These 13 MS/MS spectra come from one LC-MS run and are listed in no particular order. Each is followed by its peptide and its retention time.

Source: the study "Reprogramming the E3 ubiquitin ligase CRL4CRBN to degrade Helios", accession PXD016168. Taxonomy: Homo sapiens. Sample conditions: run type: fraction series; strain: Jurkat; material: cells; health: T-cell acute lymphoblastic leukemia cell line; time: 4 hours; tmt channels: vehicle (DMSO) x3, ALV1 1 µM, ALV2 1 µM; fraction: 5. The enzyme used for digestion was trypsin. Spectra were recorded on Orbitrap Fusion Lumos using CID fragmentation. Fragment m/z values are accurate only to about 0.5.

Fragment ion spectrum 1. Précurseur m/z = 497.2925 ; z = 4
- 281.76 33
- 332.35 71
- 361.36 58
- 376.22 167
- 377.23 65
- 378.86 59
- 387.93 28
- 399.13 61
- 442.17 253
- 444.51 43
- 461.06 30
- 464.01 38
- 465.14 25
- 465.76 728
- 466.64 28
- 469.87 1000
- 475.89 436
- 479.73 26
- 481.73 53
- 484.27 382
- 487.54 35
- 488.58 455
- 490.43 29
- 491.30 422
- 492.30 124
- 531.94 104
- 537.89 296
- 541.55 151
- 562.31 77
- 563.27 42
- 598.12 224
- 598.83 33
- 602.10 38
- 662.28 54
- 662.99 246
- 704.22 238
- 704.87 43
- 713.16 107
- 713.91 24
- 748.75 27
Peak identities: 376.22 (y1 +K[TMT6plex]), 491.30 (y2 +D), 562.31 (y3 +A), 541.55 (b5++), 598.12 (b6++ +L), 442.17 (b7+++ +E), 713.16 (b8++ +T), 475.89 (b8+++), 537.89 (b10+++ +AD), 704.22 (b8-H2O++ or b8-NH3++), 492.30 (y2 M+1)
Proposed sequence: [TMT6plex]-HK[TMT6plex]EEVLETADK[TMT6plex] (good, 95%)
RT (min): 30.7

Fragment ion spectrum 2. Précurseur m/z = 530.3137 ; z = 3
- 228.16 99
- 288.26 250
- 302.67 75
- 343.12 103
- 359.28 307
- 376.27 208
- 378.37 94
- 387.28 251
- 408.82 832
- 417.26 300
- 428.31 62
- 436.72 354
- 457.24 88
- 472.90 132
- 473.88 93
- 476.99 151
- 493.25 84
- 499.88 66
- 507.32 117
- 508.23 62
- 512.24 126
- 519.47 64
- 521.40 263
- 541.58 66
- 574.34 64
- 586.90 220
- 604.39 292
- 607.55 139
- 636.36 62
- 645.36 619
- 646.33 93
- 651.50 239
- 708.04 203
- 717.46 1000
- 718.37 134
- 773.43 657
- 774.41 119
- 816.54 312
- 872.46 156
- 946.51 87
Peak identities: 288.26 (y2 +IR), 417.26 (y3 +E), 645.36 (y5 +DL), 773.43 (y6 +Q), 387.28 (y6++), 872.46 (y7 +V), 436.72 (y7++), 493.25 (y8++ +I), 457.24 (b2 +[TMT6plex]-QV), 604.39 (b3 +F), 302.67 (b3++), 717.46 (b4 +I), 359.28 (b4++), 816.54 (b5 +V), 408.82 (b5++), 472.90 (b6++ +Q), 586.90 (b8++ +DL), 651.50 (b9++ +E), 708.04 (b10++ +I), 512.24 (y4-H2O), 378.37 (y6-H2O++), 607.55 (y10-H2O++), 521.40 (b7-H2O++), 646.33 (y5 M+1), 718.37 (b4 M+1), 774.41 (y6 M+1)
Proposed sequence: [TMT6plex]-QVFIVQDLEIR (firm, 99%)
RT (min): 162.6

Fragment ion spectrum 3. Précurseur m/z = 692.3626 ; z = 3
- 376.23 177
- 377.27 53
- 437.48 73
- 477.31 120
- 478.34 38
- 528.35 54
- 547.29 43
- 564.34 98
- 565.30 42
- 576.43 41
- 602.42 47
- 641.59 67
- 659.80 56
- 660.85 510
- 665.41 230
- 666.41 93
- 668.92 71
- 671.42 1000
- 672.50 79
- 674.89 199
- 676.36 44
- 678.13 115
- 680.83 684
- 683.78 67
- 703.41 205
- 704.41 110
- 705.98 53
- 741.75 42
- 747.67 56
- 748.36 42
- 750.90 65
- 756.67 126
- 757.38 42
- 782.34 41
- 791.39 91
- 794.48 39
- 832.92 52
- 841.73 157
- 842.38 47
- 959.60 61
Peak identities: 376.23 (y1 +K[TMT6plex]), 477.31 (y2 +T), 564.34 (y3 +S), 665.41 (y4 +T), 794.48 (y5 +E), 602.42 (b4), 703.41 (b5 +T), 705.98 (b11++), 756.67 (b12++ +T), 377.27 (y1 M+1), 478.34 (y2 M+1), 565.30 (y3 M+1), 666.41 (y4 M+1), 704.41 (b5 M+1)
Proposed sequence: [TMT6plex]-ISTATPYM[Oxidation]NGETSTK[TMT6plex] (firm, 99%)
RT (min): 47.4

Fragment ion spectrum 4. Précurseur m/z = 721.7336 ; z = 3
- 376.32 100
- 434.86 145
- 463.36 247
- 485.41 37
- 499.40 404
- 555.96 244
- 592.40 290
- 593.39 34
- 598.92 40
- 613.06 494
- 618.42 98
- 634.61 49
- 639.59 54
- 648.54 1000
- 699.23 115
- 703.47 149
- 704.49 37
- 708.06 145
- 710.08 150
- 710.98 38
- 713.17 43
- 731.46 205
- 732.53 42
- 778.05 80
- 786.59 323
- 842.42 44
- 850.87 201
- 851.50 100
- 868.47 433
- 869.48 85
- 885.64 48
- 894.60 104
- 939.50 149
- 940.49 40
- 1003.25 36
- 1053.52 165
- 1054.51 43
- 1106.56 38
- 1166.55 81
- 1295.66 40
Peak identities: 376.32 (y1 +K[TMT6plex]), 463.36 (y2 +S), 592.40 (y3 +E), 868.47 (y5 +FE), 939.50 (y6 +A), 1053.52 (y7 +N), 1166.55 (y8 +L), 618.42 (b3 +[TMT6plex]-QFL), 731.46 (b4 +I), 499.40 (b6++ +HE), 555.96 (b7++ +L), 613.06 (b8++ +N), 786.59 (b11++ +AFE), 850.87 (b12++ +E), 708.06 (y10-H2O++), 885.64 (b13-H2O++), 434.86 (b5++ or y5++), 648.54 (y9++ or b9++), 703.47 (a4 or y4-H2O), 894.60 (b13++ or y13-H2O++), 593.39 (y3 M+1), 732.53 (b4 M+1), 869.48 (y5 M+1), 940.49 (y6 M+1), 1054.51 (y7 M+1)
Proposed sequence: [TMT6plex]-QFLIHELNAFEESK[TMT6plex] (firm, 99%)
RT (min): 175.5

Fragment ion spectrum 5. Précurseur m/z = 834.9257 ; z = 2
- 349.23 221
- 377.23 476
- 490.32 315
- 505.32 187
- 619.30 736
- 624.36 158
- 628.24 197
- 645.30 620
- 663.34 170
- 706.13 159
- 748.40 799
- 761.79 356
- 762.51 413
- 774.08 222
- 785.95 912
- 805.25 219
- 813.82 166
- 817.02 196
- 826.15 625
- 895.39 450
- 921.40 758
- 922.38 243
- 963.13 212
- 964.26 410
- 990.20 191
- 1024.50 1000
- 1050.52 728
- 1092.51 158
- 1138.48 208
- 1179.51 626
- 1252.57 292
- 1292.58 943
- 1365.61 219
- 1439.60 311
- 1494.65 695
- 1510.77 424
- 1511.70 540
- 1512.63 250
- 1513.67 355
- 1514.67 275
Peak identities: 645.30 (y5), 921.40 (y7 +FE), 1050.52 (y8 +E), 1179.51 (y9 +E), 1292.58 (y10 +L), 377.23 (b1 +[TMT6plex]-F), 490.32 (b2 +L), 619.30 (b3 +E), 748.40 (b4 +E), 895.39 (b5 +F), 1024.50 (b6 +E), 1138.48 (b7 +N), 1252.57 (b8 +N), 1365.61 (b9 +L), 1494.65 (b10 +E), 628.24 (y5-NH3), 349.23 (a1), 826.15 (prec-H2O++), 922.38 (y7 M+1)
Proposed sequence: [TMT6plex]-FLEEFENNLER (firm, 99%)
RT (min): 164.8

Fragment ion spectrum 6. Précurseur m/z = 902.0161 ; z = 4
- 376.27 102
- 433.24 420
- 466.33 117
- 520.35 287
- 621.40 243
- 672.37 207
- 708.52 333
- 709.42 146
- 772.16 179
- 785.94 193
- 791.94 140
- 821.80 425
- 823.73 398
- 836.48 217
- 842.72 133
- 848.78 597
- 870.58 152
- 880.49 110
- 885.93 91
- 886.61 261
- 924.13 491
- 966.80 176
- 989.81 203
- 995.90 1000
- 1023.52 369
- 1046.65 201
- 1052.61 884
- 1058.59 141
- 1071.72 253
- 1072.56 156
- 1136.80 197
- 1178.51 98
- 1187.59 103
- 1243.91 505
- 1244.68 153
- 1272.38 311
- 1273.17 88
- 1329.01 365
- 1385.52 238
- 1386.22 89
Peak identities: 376.27 (y1 +K[TMT6plex]), 433.24 (y2 +G), 520.35 (y3 +S), 621.40 (y4 +T), 708.52 (y5 +S), 836.48 (y6 +Q), 466.33 (b5++), 772.16 (b12++), 821.80 (b13++ +V), 1136.80 (b19++), 1187.59 (b20++ +T), 1243.91 (b21++ +I), 1272.38 (b22++ +G), 1329.01 (b23++ +L), 1385.52 (b24++ +L), 709.42 (y5 M+1)
Proposed sequence: [TMT6plex]-SLSGK[TMT6plex]PSGSLGIVSNNSVETIGLLQSTSGK[TMT6plex] (firm, 99%)
RT (min): 173.9

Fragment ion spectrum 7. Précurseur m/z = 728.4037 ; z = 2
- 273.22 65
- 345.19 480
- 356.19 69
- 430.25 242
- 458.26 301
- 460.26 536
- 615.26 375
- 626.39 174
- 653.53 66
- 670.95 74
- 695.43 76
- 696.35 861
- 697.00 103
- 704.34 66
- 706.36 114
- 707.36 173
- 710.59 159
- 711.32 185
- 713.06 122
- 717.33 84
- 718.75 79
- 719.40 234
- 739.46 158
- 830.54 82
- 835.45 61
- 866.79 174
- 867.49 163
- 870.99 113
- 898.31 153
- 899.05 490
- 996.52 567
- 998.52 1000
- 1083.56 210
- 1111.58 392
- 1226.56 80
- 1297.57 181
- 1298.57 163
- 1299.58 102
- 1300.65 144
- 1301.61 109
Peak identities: 460.26 (y4), 717.33 (y6 +QE), 830.54 (y7 +I), 998.52 (y9 +PA), 1111.58 (y10 +L), 345.19 (b1 +[TMT6plex]-D), 458.26 (b2 +L), 626.39 (b4 +PA), 739.46 (b5 +I), 867.49 (b6 +Q), 996.52 (b7 +E), 1083.56 (b8 +S), 356.19 (y3-NH3), 430.25 (a2), 719.40 (prec-H2O++)
Proposed sequence: [TMT6plex]-DLPAIQESPTR (firm, 99%)
RT (min): 50.1

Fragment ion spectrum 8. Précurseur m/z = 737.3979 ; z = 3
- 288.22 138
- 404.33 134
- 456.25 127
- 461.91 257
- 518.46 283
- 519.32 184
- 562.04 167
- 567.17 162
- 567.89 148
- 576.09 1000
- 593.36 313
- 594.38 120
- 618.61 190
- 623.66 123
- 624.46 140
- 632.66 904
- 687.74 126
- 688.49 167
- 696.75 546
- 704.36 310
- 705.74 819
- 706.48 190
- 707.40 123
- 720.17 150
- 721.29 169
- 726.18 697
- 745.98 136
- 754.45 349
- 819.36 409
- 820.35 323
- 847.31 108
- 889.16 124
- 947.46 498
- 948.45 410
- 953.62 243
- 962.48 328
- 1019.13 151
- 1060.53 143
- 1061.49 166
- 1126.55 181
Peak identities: 288.22 (y2 +IR), 704.36 (y5 +WTE), 819.36 (y6 +D), 947.46 (y7 +Q), 1060.53 (y8 +L), 456.25 (b2 +[TMT6plex]-LL), 593.36 (b3 +H), 706.48 (b4 +I), 404.33 (b5++ +T), 461.91 (b6++ +D), 576.09 (b8++ +NN), 632.66 (b9++ +L), 696.75 (b10++ +Q), 847.31 (b12++ +DW), 962.48 (b14++ +TE), 688.49 (b4-H2O), 594.38 (b3 M+1)
Proposed sequence: [TMT6plex]-LLHITDNNLQDWTEIR (firm, 99%)
RT (min): 163.2

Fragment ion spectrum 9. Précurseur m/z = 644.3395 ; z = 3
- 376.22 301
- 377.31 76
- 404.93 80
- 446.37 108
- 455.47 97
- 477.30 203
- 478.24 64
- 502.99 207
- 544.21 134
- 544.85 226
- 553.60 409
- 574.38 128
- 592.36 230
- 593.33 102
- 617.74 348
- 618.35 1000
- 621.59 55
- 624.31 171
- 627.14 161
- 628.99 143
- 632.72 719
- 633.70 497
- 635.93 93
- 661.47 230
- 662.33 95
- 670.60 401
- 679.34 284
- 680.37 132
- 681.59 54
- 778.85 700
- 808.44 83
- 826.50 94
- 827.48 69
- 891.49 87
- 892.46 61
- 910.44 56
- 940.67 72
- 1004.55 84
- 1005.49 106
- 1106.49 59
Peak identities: 376.22 (y1 +K[TMT6plex]), 477.30 (y2 +T), 592.36 (y3 +D), 679.34 (y4 +S), 826.50 (y5 +F), 618.35 (b3 +[TMT6plex]-C[Carbamidomethyl]DI), 891.49 (b5 +C[Carbamidomethyl]L), 446.37 (b5++), 1004.55 (b6 +L), 502.99 (b6++), 553.60 (b7++ +T), 627.14 (b8++ +F), 670.60 (b9++ +S), 778.85 (b11++ +DT), 574.38 (y3-H2O), 808.44 (y5-H2O), 910.44 (y6-NH3), 455.47 (y6-H2O++), 617.74 (b8-H2O++), 377.31 (y1 M+1), 478.24 (y2 M+1), 593.33 (y3 M+1), 680.37 (y4 M+1), 892.46 (b5 M+1)
Proposed sequence: [TMT6plex]-C[Carbamidomethyl]DIC[Carbamidomethyl]LLTFSDTK[TMT6plex] (firm, 99%)
RT (min): 155.0

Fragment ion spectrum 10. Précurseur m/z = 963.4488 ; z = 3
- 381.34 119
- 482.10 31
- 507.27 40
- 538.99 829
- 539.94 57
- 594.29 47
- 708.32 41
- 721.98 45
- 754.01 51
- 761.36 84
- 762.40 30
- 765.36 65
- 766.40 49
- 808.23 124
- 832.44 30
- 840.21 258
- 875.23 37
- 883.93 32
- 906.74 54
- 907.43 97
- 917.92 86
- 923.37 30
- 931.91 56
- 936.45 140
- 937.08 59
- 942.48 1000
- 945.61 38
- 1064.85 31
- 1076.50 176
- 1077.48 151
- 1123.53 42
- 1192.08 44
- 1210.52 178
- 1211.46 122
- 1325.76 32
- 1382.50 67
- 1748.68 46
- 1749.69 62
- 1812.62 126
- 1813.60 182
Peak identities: 507.27 (y2 +MK[TMT6plex]), 594.29 (y3 +S), 708.32 (y4 +N), 765.36 (y5 +G), 1123.53 (y8 +C[Carbamidomethyl]PT), 1210.52 (y9 +S), 1382.50 (y11 +GD), 1812.62 (y15), 906.74 (y15++), 761.36 (b4), 381.34 (b4++), 1076.50 (b7 +SLD), 538.99 (b7++), 754.01 (b11++), 840.21 (b13++ +GD), 1748.68 (b14-NH3), 762.40 (b4 M+1), 1077.48 (b7 M+1), 1211.46 (y9 M+1)
Proposed sequence: [TMT6plex]-YRPDSLDGPM[Oxidation]EGDSC[Carbamidomethyl]PTGNSMK[TMT6plex] (firm, 99%)
RT (min): 46.7

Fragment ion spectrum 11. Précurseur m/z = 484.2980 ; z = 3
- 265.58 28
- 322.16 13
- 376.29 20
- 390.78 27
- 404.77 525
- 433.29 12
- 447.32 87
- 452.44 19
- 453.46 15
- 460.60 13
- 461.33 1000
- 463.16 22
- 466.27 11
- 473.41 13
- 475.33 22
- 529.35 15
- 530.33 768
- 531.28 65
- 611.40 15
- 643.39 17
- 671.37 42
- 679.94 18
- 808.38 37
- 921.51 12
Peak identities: 376.29 (y1 +K[TMT6plex]), 433.29 (y2 +G), 530.33 (y3 +P), 265.58 (y3++), 643.39 (y4 +I), 390.78 (y5++ +H), 671.37 (b4), 808.38 (b5 +H), 404.77 (b5++), 921.51 (b6 +I), 461.33 (b6++), 531.28 (y3 M+1)
Proposed sequence: [TMT6plex]-EALQHIPGK[TMT6plex] (firm, 99%)
RT (min): 41.3

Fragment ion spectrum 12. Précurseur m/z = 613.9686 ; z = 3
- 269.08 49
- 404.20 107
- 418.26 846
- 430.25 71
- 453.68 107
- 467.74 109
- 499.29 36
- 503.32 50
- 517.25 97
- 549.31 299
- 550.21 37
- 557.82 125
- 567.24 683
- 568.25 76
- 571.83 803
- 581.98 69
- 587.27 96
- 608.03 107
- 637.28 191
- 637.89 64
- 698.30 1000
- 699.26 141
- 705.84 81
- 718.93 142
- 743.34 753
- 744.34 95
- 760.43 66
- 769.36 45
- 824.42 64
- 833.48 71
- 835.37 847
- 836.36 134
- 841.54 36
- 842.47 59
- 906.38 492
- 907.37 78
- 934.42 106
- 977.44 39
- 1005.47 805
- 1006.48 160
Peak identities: 404.20 (y3 +TQR), 567.24 (y4 +Y), 698.30 (y5 +M), 835.37 (y6 +H), 418.26 (y6++), 934.42 (y7 +V), 467.74 (y7++), 705.84 (y11++), 430.25 (b2 +[TMT6plex]-AE), 517.25 (b3 +S), 743.34 (b5 +PE), 906.38 (b6 +Y), 453.68 (b6++), 1005.47 (b7 +V), 503.32 (b7++), 571.83 (b8++ +H), 637.28 (b9++ +M), 718.93 (b10++ +Y), 769.36 (b11++ +T), 833.48 (b12++ +Q), 499.29 (b3-H2O), 760.43 (b11-H2O++), 824.42 (b12-H2O++), 549.31 (y8++ or y4-H2O), 608.03 (prec-H2O+++), 568.25 (y4 M+1), 699.26 (y5 M+1), 744.34 (b5 M+1), 836.36 (y6 M+1), 907.37 (b6 M+1), 1006.48 (b7 M+1)
Proposed sequence: [TMT6plex]-AESPEYVHMYTQR (firm, 99%)
RT (min): 36.1

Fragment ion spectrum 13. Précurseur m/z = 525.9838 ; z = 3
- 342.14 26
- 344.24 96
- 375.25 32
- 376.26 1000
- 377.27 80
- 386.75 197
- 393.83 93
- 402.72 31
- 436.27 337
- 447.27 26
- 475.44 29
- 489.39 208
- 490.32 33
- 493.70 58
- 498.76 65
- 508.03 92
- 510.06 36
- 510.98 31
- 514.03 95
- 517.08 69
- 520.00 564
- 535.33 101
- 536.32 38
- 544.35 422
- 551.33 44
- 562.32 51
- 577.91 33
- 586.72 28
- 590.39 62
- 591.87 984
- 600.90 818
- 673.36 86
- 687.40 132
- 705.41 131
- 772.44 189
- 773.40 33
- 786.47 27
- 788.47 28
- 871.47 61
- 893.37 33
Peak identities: 376.26 (y1 +K[TMT6plex]), 489.39 (y2 +L), 590.39 (y3 +T), 705.41 (y4 +D), 402.72 (y5++ +V), 673.36 (b5), 772.44 (b6 +V), 386.75 (b6++), 871.47 (b7 +V), 436.27 (b7++), 544.35 (b9++ +DT), 600.90 (b10++ +L), 687.40 (y4-H2O), 786.47 (y5-H2O), 393.83 (y5-H2O++), 535.33 (b9-H2O++), 591.87 (b10-H2O++), 520.00 (prec-H2O+++), 377.27 (y1 M+1), 490.32 (y2 M+1), 773.40 (b6 M+1)
Proposed sequence: [TMT6plex]-GSLADVVDTLK[TMT6plex] (firm, 99%)
RT (min): 154.6